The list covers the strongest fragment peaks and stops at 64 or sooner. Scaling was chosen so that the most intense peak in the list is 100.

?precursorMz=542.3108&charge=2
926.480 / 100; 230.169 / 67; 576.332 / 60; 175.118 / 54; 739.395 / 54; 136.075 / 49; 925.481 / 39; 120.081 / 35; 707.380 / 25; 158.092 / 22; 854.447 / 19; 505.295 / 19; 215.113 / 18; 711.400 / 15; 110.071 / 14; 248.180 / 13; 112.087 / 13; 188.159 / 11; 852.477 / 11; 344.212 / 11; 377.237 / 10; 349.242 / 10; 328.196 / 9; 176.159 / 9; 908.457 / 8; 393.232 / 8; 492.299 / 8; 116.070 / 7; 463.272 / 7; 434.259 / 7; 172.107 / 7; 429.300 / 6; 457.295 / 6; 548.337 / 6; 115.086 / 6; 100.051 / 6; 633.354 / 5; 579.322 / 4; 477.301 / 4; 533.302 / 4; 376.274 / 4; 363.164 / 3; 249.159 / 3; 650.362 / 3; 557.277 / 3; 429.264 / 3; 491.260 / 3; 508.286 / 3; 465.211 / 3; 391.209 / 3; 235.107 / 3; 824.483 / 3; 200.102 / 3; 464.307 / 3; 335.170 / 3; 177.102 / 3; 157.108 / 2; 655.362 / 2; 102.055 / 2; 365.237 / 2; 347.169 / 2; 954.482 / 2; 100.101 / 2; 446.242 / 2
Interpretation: (tmt)-FGAAYLGR - 0.99
Elemental formula: C48[13C]4H79N12[15N]O12 | Calculated mass: 1082.6076 Da | Error: -0.5 ppm | Explained intensity: 61% | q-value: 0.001 | Species: Nematostella vectensis | Neutral mass: 1082.607 Da
Interpreted peaks:
112.09: imm. R-NH3
120.08: imm. F
136.08: imm. Y
157.11: y1-H2O
158.09: y1-NH3
175.12: y1
200.10: int GAA
215.11: y2-NH3
230.17: tag ion
235.11: int AY
328.20: y3-NH3
349.24: a1
363.16: int GAAY
377.24: b1
434.26: b2
477.30: a3
491.26: y4-NH3
505.30: b3
508.29: y4
533.30: precursor-H2O²⁺
548.34: a4
576.33: b4
579.32: y5
650.36: y6
707.38: y7
711.40: a5
739.40: b5
824.48: a6
852.48: b6

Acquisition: The material is from Nematostella vectensis. Sample details: material: decellularized mesoglea (extracellular matrix). Enzyme used for proteolysis: trypsin. MS instrument: Q Exactive.